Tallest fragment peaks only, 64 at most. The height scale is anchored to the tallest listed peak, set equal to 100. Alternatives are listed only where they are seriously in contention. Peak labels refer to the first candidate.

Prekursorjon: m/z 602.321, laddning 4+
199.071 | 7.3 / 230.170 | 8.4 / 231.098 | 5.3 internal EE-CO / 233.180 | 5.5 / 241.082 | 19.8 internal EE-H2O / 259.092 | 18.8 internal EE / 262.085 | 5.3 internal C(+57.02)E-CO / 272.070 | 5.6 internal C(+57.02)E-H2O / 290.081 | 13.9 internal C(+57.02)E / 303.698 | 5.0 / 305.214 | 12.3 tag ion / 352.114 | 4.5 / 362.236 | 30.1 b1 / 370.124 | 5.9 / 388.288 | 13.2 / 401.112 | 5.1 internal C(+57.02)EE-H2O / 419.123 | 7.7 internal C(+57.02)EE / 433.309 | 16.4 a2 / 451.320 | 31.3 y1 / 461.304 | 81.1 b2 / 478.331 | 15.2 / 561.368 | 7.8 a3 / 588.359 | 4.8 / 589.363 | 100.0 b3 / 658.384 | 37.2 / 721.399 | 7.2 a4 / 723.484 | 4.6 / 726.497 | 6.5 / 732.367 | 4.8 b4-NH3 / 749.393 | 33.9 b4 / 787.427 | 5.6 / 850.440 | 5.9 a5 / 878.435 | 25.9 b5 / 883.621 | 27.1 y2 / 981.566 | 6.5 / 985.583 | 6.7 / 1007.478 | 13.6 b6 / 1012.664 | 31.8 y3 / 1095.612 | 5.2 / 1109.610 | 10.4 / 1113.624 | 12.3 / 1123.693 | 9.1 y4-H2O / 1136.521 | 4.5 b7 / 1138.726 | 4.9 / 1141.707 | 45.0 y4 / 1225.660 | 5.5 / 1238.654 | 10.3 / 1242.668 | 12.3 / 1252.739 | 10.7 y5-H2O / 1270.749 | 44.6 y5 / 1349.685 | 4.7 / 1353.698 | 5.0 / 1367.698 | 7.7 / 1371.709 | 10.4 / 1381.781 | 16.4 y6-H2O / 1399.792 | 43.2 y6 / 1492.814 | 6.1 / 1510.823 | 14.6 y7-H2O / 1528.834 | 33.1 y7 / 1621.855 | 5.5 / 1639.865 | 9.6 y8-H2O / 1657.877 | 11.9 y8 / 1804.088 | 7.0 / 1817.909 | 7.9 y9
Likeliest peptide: (+304.21)-GVQC(+57.02)EEEEEEK(+304.21)K(+304.21)
Est. probability: 0.99
Calculated mass: 2405.2566 Da
Cleavages seen: 11 of 11
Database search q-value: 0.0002
Stretches of unproven order: none

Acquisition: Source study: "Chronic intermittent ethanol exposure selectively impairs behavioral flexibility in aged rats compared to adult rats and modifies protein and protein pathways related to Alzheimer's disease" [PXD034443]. The sample was prepared from Rattus norvegicus. Conditions of this sample: material: hippocampus; time: aged (70 weeks old at start); tmt mix: ethanol gavage and water gavage rats; fraction: 14. Protease for the digest: trypsin. Instrument: Q Exactive HF.